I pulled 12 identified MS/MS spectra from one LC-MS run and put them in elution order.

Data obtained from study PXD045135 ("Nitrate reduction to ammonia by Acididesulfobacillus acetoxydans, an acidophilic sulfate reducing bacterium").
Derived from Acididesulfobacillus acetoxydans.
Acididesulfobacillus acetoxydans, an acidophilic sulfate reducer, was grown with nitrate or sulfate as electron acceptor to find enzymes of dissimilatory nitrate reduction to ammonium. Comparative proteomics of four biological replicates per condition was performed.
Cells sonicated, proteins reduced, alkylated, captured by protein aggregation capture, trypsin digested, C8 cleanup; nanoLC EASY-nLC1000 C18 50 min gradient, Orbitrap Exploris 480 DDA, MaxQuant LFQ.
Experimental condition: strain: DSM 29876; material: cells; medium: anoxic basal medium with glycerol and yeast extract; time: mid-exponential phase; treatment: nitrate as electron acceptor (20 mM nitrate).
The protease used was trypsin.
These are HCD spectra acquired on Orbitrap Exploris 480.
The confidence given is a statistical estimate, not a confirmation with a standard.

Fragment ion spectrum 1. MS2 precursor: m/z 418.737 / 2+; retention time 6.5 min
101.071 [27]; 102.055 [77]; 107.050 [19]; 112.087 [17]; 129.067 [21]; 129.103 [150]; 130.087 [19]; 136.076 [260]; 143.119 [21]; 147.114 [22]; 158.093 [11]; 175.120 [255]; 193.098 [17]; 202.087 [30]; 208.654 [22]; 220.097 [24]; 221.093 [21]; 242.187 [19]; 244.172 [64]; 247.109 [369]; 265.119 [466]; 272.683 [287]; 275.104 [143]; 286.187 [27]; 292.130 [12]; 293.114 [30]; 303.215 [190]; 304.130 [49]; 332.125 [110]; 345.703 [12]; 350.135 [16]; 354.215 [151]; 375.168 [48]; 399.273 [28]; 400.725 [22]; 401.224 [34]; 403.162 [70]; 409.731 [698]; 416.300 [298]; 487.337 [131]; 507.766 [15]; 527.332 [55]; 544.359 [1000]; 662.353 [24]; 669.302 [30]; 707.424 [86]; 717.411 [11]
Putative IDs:
#1 EYGALKR - almost certain
Annotated peaks: 101.071 is GA-28 internal | 102.055 is a1 | 112.087 is R-17 immonium | 129.067 is GA internal | 136.076 is Y immonium | 158.093 is y1-17 | 175.120 is y1 | 193.098 is YG-28 internal | 221.093 is YG internal | 242.187 is LK internal | 244.172 is y4(2+) | 265.119 is a2 | 272.683 is y5(2+) | 275.104 is b2-18 | 286.187 is y2-17 | 292.130 is YGA internal | 293.114 is b2 | 303.215 is y2 | 332.125 is b3-18 | 345.703 is y6-17(2+) | 350.135 is b3 | 354.215 is y6(2+) | 399.273 is y3-17 | 403.162 is b4-18 | 409.731 is prec-18(2+) | 416.300 is y3 | 487.337 is y4 | 527.332 is y5-17 | 544.359 is y5 | 662.353 is b6 | 707.424 is y6

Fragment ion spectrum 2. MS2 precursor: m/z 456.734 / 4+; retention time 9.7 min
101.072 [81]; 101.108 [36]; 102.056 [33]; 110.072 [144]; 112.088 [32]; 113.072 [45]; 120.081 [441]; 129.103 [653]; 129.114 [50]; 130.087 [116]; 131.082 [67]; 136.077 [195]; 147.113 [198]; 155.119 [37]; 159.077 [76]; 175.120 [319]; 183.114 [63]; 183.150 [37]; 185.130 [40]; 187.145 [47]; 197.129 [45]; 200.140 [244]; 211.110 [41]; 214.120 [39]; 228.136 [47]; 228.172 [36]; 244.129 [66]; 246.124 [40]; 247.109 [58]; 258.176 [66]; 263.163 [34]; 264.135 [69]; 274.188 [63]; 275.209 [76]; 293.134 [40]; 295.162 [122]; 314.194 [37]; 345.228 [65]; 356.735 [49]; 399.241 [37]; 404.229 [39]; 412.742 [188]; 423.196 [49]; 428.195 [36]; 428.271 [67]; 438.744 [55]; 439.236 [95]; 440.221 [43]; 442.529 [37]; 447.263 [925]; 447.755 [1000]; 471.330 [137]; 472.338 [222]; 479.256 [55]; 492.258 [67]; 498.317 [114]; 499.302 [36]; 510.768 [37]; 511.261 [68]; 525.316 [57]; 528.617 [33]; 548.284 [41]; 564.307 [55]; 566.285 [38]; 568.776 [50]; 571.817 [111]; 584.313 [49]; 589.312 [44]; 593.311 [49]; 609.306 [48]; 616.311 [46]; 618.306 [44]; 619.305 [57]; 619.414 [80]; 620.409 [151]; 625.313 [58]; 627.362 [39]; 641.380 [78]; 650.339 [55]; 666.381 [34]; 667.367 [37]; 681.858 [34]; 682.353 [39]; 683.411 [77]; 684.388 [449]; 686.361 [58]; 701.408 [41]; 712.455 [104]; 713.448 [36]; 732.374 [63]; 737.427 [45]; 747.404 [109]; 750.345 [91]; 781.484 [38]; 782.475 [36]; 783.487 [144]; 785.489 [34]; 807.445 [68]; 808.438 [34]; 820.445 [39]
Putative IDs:
#1 TGTTTIIDHHASPM(+15.99)AVR - highly likely
Annotated peaks: 110.072 is H immonium | 112.088 is R-17 immonium | 129.114 is R immonium | 131.082 is a2 | 159.077 is b2 | 175.120 is y1 | 263.163 is y5-64(2+) | 274.188 is y2 | 295.162 is y5(2+) | 345.228 is y3 | 479.256 is y9-64(2+) | 492.258 is y4 | 511.261 is y9(2+) | 525.316 is y5-64 | 568.776 is y10(2+) | 589.312 is y5 | 593.311 is y11-64(2+) | 609.306 is b12-18(2+) | 616.311 is y11-18(2+) | 618.306 is b12(2+) | 625.313 is y11(2+) | 681.858 is y12(2+) | 682.353 is y12(2+) iso1 | 732.374 is y13(2+) | 820.445 is y8-64

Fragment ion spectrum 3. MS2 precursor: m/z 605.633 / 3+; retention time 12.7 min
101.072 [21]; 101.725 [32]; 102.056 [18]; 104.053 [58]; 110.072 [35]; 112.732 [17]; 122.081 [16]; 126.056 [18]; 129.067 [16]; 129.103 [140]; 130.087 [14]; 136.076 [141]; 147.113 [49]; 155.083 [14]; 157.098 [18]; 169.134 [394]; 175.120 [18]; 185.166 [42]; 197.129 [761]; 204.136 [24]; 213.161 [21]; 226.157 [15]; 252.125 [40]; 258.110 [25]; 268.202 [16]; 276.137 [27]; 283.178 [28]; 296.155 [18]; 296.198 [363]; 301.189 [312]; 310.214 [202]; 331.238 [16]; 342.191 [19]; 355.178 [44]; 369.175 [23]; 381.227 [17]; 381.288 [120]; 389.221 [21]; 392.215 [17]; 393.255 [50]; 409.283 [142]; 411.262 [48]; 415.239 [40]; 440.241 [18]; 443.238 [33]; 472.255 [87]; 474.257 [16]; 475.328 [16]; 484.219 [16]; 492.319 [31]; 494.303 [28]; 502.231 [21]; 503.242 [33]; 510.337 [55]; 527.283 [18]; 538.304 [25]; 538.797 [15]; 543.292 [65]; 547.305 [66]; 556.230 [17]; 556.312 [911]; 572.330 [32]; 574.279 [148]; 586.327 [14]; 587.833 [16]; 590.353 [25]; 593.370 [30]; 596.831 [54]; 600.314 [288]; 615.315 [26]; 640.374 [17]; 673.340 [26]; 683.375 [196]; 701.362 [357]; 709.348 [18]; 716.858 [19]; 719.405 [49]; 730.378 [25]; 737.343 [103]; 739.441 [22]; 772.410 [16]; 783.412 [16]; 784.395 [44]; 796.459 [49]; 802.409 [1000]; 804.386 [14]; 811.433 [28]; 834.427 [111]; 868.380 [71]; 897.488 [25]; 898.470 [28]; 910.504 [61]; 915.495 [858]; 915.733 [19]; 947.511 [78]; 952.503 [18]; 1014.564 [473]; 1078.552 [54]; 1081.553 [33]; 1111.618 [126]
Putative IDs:
#1 RQAM(+15.99)AYMLDEDTVKK - highly likely
Annotated peaks: 101.072 is Q immonium | 102.056 is E immonium | 104.053 is M immonium | 129.103 is y1-18 | 130.087 is y1-17 | 136.076 is Y immonium | 147.113 is y1 | 252.125 is b4(2+) | 369.175 is b6(2+) | 474.257 is y8(2+) | 475.328 is y4 | 503.242 is b4 | 574.279 is b5 | 590.353 is y5 | 673.340 is b6-64 | 709.348 is a6 | 719.405 is y6 | 737.343 is b6 | 804.386 is b7-64 | 834.427 is y7 | 868.380 is b7 | 947.511 is y8 | 1078.552 is y9
Probably co-isolated: RAGSAPKDQAQDQETHGGATSSAAEHFLR, charge 5, m/z 605.49; its peaks: 175.120 is y1 | 443.238 is b5 | 572.330 is y4 | 772.410 is y6 | 783.412 is b8

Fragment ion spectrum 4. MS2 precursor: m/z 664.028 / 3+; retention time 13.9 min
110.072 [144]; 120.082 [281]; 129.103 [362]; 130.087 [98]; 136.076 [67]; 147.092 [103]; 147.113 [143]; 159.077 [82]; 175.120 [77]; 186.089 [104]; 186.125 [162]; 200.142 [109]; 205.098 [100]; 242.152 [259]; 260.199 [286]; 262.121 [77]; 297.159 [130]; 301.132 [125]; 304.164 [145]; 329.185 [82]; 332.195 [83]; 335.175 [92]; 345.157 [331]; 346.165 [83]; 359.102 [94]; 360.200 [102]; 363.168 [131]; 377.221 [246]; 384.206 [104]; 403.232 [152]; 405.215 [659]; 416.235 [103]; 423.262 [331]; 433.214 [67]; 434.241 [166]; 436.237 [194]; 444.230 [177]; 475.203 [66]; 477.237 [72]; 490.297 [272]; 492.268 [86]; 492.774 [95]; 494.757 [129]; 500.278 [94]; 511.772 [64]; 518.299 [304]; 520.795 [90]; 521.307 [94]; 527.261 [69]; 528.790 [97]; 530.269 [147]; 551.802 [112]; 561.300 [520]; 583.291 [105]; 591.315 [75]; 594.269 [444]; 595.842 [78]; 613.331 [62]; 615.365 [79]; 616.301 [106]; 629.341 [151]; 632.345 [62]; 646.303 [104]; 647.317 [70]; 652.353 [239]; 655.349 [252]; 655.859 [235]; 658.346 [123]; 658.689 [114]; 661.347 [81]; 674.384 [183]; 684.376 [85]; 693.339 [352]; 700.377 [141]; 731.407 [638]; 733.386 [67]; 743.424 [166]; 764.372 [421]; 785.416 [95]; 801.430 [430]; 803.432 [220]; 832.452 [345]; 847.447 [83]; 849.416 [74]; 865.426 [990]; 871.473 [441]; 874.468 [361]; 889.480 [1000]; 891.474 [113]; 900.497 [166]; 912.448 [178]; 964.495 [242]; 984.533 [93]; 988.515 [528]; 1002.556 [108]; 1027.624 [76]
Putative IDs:
#1 GGVGKTTTTANLGTGLASAGQK - almost certain
Annotated peaks: 129.103 is y1-18 | 130.087 is y1-17 | 147.113 is y1 | 186.125 is a3 | 242.152 is GLA internal | 329.185 is y7-17(2+) | 332.195 is y3 | 403.232 is y4 | 436.237 is y10-18(2+) | 492.774 is y11-18(2+) | 494.757 is b11(2+) | 500.278 is b6 | 561.300 is y6 | 658.346 is prec-17(3+) | 674.384 is y7 | 684.376 is b8-18 | 731.407 is y8 | 785.416 is b9-18 | 803.432 is b9 | 832.452 is y9 | 871.473 is y10-18 | 874.468 is b10 | 889.480 is y10 | 984.533 is y11-18 | 988.515 is b11 | 1002.556 is y11
Probably co-isolated: FGGTVTAVSM(+15.99)GGAR, charge 2, m/z 663.83; its peaks: 175.120 is y1 | 205.098 is b2 | 262.121 is b3 | 360.200 is y4 | 363.168 is b4 | 594.269 is y6 | 693.339 is y7 | 733.386 is b8 | 764.372 is y8 | 865.426 is y9 | 964.495 is y10

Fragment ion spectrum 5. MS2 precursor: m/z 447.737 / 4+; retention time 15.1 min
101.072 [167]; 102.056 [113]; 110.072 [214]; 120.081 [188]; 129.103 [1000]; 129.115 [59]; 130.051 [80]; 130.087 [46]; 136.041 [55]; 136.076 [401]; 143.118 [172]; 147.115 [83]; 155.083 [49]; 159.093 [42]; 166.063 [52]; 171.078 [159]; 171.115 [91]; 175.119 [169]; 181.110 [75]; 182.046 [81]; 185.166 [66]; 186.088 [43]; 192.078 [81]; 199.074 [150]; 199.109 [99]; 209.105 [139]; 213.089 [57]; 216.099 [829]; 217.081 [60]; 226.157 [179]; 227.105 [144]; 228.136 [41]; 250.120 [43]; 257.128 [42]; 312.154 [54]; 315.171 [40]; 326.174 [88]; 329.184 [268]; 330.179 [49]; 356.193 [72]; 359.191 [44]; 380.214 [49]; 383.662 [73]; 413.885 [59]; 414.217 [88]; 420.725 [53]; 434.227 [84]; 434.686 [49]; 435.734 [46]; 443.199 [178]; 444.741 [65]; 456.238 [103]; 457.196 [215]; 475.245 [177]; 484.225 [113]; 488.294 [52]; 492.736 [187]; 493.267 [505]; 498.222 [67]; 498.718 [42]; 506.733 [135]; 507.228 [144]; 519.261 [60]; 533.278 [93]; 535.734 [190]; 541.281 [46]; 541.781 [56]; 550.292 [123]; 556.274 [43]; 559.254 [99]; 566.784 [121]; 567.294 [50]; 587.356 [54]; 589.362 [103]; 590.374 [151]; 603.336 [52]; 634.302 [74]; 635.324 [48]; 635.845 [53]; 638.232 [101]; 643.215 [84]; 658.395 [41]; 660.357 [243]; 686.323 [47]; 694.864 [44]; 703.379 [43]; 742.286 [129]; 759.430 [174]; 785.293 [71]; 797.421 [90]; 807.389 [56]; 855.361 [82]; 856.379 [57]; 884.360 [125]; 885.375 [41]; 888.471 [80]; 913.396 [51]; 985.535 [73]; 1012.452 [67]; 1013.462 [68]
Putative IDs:
#1 VAANYGLNPEVGKYHR - almost certain
Annotated peaks: 102.056 is E immonium | 110.072 is H immonium | 129.115 is R immonium | 136.076 is Y immonium | 143.118 is a2 | 171.115 is b2 | 175.119 is y1 | 257.128 is AAN internal | 326.174 is PEV internal | 329.184 is y8(3+) | 356.193 is b4 | 380.214 is y6(2+) | 435.734 is y7-18(2+) | 444.741 is y7(2+) | 475.245 is y3 | 493.267 is y8(2+) | 519.261 is b5 | 541.281 is y9-18(2+) | 541.781 is y9-17(2+) | 550.292 is y9(2+) | 559.254 is b6-17 | 603.336 is y4 | 660.357 is y5 | 759.430 is y6 | 888.471 is y7 | 985.535 is y8

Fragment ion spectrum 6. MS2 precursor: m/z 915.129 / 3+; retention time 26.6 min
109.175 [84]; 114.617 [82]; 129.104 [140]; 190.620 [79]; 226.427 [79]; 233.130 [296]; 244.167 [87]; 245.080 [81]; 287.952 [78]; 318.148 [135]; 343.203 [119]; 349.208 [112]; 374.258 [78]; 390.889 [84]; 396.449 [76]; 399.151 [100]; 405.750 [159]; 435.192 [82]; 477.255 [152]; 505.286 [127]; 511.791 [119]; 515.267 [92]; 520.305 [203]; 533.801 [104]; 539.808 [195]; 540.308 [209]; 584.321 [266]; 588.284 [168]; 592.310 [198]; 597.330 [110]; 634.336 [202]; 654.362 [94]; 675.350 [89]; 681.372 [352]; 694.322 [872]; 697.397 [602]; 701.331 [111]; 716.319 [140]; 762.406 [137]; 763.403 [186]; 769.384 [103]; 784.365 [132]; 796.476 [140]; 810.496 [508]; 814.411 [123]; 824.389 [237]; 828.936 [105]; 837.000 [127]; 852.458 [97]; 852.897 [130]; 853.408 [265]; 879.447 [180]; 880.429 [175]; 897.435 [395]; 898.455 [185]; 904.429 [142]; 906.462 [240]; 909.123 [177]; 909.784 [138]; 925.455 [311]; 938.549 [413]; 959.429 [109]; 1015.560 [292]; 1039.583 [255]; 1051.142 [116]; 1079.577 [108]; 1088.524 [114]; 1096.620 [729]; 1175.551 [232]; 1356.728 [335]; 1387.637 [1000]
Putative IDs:
#1 RLDQALLQTGPYPDSYYQEMRAK - almost certain
Annotated peaks: 129.104 is y1-18 | 318.148 is GPY internal | 343.203 is LQT internal | 349.208 is b6(2+) | 374.258 is y3 | 405.750 is b7(2+) | 505.286 is y4 | 511.791 is b9-17(2+) | 520.305 is b9(2+) | 539.808 is b10-18(2+) | 540.308 is b10-17(2+) | 584.321 is b5 | 588.284 is y9(2+) | 597.330 is b11(2+) | 634.336 is y5 | 694.322 is y11(2+) | 697.397 is b6 | 762.406 is y6 | 810.496 is b7 | 824.389 is y13(2+) | 852.897 is y14(2+) | 909.123 is prec-18(3+) | 925.455 is y7 | 938.549 is b8 | 1039.583 is b9 | 1079.577 is b10-17 | 1088.524 is y8 | 1096.620 is b10 | 1175.551 is y9 | 1356.728 is b12 | 1387.637 is y11

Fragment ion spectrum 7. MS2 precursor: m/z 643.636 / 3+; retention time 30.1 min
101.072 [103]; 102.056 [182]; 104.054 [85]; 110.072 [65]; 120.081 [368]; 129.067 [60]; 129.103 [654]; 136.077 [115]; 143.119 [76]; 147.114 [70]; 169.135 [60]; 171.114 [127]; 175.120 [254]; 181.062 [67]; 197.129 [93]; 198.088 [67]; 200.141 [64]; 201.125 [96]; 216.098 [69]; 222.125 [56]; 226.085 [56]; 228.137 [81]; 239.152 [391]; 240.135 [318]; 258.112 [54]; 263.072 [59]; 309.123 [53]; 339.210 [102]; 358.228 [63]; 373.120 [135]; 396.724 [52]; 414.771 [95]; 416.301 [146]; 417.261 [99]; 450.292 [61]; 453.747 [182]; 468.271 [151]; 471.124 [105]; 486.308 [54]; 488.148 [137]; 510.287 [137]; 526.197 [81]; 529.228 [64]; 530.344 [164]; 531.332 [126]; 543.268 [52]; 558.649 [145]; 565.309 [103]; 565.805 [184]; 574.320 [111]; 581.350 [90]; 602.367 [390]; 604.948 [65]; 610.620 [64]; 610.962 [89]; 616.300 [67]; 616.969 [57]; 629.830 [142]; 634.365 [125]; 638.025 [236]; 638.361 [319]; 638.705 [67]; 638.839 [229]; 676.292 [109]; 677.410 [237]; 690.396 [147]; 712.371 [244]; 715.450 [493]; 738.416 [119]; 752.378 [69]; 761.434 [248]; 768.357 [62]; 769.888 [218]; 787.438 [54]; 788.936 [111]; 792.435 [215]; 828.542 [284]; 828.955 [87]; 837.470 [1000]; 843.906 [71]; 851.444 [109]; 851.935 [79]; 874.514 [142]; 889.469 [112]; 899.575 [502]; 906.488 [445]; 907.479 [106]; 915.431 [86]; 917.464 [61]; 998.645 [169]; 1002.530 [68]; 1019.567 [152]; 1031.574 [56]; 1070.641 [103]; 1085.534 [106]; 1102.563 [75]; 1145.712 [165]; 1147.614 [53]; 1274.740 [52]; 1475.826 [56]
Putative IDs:
#1 ENM(+15.99)DFEQINDFLNKR - almost certain
Annotated peaks: 101.072 is Q immonium | 102.056 is a1 | 104.054 is M immonium | 120.081 is F immonium | 175.120 is y1 | 216.098 is a2 | 226.085 is b2-18 | 339.210 is y5(2+) | 373.120 is b3-18 | 396.724 is y6(2+) | 417.261 is y3 | 453.747 is y7(2+) | 488.148 is b4-18 | 510.287 is y8(2+) | 530.344 is y4 | 565.309 is y9-18(2+) | 565.805 is y9-17(2+) | 574.320 is y9(2+) | 629.830 is y10-18(2+) | 638.839 is y10(2+) | 677.410 is y5 | 712.371 is y11(2+) | 769.888 is y12(2+) | 792.435 is y6 | 889.469 is y7-17 | 906.488 is y7 | 1002.530 is y8-17 | 1019.567 is y8 | 1147.614 is y9
Probably co-isolated: QKPTNSEFVALLADKLR, charge 3, m/z 644.03; its peaks: 416.301 is y3 | 531.332 is y4 | 602.367 is y5 | 715.450 is y6 | 899.575 is y8 | 998.645 is y9 | 1102.563 is b10 | 1145.712 is y10 | 1475.826 is y13

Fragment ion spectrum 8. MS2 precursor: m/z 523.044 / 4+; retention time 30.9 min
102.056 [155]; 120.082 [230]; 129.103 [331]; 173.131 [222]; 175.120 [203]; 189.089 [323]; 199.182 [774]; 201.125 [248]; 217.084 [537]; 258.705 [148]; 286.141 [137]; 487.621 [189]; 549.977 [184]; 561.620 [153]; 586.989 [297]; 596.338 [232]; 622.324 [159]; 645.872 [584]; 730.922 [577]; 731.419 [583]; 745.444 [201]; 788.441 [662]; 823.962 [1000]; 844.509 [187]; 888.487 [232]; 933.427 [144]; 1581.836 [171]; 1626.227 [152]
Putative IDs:
#1 ILSEADGLVAKIEQQYRR - highly likely
Annotated peaks: 102.056 is E immonium | 173.131 is LS-28 internal | 175.120 is y1 | 189.089 is SE-28 internal | 199.182 is a2 | 201.125 is LS internal | 217.084 is SE internal | 286.141 is DGL internal | 487.621 is y12(3+) | 596.338 is y9(2+) | 645.872 is y10(2+) | 730.922 is y12(2+) | 731.419 is y12(2+) iso1 | 788.441 is y13(2+) | 823.962 is y14(2+) | 888.487 is y15(2+)

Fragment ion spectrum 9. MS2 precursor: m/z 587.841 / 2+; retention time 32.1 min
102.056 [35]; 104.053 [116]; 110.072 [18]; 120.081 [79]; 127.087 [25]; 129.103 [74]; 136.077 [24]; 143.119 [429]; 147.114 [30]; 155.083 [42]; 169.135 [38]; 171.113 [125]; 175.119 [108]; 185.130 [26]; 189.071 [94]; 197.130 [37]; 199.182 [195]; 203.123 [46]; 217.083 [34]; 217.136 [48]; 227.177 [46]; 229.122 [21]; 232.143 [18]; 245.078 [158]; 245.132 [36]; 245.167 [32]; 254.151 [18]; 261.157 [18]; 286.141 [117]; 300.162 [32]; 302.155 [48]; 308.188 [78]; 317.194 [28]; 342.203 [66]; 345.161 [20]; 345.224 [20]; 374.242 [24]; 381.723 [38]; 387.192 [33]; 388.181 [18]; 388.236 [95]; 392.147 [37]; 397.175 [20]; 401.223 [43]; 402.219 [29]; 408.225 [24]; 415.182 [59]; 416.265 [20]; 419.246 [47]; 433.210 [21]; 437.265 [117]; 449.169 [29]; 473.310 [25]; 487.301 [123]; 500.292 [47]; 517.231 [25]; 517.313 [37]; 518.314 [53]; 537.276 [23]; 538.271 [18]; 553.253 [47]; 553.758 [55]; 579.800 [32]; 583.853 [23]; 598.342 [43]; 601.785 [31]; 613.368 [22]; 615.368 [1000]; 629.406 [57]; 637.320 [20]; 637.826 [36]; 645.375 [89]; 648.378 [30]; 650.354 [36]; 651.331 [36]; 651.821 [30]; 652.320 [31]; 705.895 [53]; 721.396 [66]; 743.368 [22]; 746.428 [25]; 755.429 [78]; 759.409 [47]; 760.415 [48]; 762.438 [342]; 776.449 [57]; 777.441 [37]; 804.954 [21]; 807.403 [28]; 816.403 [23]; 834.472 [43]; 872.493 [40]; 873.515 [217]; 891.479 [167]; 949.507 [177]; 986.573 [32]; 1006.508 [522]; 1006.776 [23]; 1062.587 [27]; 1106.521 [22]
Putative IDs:
#1 MGIPFGVVINK - highly likely
Annotated peaks: 104.053 is M immonium | 120.081 is F immonium | 129.103 is y1-18 | 147.114 is y1 | 189.071 is b2 | 261.157 is y2 | 302.155 is b3 | 374.242 is y3 | 437.265 is y8(2+) | 473.310 is y4 | 629.406 is y6 | 873.515 is y8
Probably co-isolated: GIDEFPVMLR, charge 2, m/z 588.81; its peaks: 171.113 is b2 | 175.119 is y1 | 286.141 is b3 | 415.182 is b4 | 419.246 is y3 | 518.314 is y4 | 615.368 is y5 | 762.438 is y6 | 891.479 is y7 | 1006.508 is y8

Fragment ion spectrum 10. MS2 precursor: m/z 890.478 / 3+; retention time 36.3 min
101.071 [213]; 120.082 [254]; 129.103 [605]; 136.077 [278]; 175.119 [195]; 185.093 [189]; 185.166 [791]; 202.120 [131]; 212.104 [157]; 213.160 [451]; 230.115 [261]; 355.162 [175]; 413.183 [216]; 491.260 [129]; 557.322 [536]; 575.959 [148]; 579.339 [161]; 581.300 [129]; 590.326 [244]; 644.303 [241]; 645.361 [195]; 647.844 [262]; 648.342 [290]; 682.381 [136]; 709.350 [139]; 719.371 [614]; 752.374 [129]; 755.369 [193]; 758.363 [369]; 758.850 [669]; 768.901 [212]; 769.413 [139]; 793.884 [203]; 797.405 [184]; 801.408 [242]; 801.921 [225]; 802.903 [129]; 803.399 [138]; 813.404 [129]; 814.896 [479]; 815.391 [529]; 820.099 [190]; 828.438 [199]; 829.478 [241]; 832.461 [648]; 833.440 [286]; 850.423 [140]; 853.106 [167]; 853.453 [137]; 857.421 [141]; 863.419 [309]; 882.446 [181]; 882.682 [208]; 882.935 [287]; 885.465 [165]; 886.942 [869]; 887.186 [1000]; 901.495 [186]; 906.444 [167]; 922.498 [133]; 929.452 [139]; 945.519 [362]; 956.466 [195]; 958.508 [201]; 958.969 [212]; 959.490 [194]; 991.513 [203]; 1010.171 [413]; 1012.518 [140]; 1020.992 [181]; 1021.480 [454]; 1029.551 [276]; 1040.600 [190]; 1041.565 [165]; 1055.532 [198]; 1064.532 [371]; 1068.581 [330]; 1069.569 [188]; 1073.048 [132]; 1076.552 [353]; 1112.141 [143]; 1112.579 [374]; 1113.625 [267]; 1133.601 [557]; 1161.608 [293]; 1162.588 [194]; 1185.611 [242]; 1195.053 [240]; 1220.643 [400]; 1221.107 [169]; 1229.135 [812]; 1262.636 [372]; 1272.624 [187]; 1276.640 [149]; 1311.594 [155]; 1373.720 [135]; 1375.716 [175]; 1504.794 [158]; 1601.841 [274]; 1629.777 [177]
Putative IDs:
#1 IVSFLEKNHPEIEGMLLEVSQTR - almost certain
Annotated peaks: 101.071 is Q immonium | 120.082 is F immonium | 175.119 is y1 | 185.166 is a2 | 213.160 is b2 | 491.260 is y4 | 590.326 is y5 | 647.844 is b11(2+) | 648.342 is b11(2+) iso1 | 719.371 is y6 | 768.901 is b13(2+) | 797.405 is b14(2+) | 801.408 is y14(2+) | 832.461 is y7 | 945.519 is y8 | 1055.532 is y18(2+) | 1068.581 is b9 | 1133.601 is y10 | 1185.611 is y20(2+) | 1229.135 is y21(2+) | 1262.636 is y11 | 1375.716 is y12 | 1504.794 is y13 | 1601.841 is y14

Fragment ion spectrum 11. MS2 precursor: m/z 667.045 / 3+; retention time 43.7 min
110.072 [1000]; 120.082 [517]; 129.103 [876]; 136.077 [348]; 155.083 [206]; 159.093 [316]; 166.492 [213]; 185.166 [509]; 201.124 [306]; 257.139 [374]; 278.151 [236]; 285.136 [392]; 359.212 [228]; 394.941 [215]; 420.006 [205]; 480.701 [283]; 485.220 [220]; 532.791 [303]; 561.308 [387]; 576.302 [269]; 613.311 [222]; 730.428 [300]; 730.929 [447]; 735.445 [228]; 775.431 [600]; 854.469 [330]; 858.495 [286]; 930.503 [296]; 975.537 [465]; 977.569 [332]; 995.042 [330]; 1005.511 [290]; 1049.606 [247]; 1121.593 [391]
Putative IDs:
#1 HFAEKPGALAELTVLAGFK - highly likely
Annotated peaks: 110.072 is H immonium | 120.082 is F immonium | 129.103 is y1-18 | 257.139 is a2 | 285.136 is b2 | 485.220 is b4 | 576.302 is b11(2+) | 613.311 is b5 | 735.445 is y7 | 977.569 is y9 | 1005.511 is b10-17

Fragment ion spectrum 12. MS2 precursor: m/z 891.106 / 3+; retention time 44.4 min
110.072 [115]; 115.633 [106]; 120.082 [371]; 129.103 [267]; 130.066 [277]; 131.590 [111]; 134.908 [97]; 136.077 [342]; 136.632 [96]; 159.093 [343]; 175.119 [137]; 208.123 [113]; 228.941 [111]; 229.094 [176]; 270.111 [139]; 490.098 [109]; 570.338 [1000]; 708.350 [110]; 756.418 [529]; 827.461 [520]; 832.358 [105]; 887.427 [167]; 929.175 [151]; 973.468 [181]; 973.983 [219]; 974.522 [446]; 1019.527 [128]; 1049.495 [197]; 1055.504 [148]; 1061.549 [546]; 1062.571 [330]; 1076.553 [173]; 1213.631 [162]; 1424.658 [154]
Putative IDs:
#1 NNTDPSHLGLFNNWSFAWPANIR - highly likely
Annotated peaks: 110.072 is H immonium | 120.082 is F immonium | 159.093 is W immonium | 175.119 is y1 | 229.094 is b2 | 570.338 is y5 | 756.418 is y6 | 827.461 is y7 | 974.522 is y8 | 1049.495 is b10 | 1061.549 is y9 | 1424.658 is b13